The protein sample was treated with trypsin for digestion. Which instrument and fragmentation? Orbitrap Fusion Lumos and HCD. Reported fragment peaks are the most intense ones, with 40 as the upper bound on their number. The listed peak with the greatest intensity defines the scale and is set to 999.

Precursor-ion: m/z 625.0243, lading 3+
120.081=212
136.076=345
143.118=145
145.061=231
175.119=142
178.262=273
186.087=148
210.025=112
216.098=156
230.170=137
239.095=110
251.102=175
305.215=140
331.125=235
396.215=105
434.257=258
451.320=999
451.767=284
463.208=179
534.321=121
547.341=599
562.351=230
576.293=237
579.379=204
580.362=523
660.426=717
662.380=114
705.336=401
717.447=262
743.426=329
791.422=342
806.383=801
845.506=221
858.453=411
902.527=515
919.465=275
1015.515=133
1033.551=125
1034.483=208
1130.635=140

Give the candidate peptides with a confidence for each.
[TMTpro]-ELLGQGIDYEK[TMTpro]
Probability correct: 99%

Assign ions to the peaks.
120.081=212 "?"
136.076=345 "immonium Y"
143.118=145 "?"
145.061=231 "?"
175.119=142 "?"
178.262=273 "?"
186.087=148 "GQ internal"
210.025=112 "?"
216.098=156 "?"
230.170=137 "?"
239.095=110 "?"
251.102=175 "?"
305.215=140 "intact tag"
331.125=235 "?"
396.215=105 "?"
434.257=258 "b1"
451.320=999 "y1"
451.767=284 "?"
463.208=179 "?"
534.321=121 "?"
547.341=599 "b2"
562.351=230 "y2-H2O"
576.293=237 "?"
579.379=204 "?"
580.362=523 "y2"
660.426=717 "b3"
662.380=114 "?"
705.336=401 "?"
717.447=262 "b4"
743.426=329 "y3"
791.422=342 "?"
806.383=801 "?"
845.506=221 "b5"
858.453=411 "y4"
902.527=515 "b6"
919.465=275 "?"
1015.515=133 "?"
1033.551=125 "?"
1034.483=208 "?"
1130.635=140 "b8"

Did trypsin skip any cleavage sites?
No, none.

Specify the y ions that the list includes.
y1, y2, y3 and y4.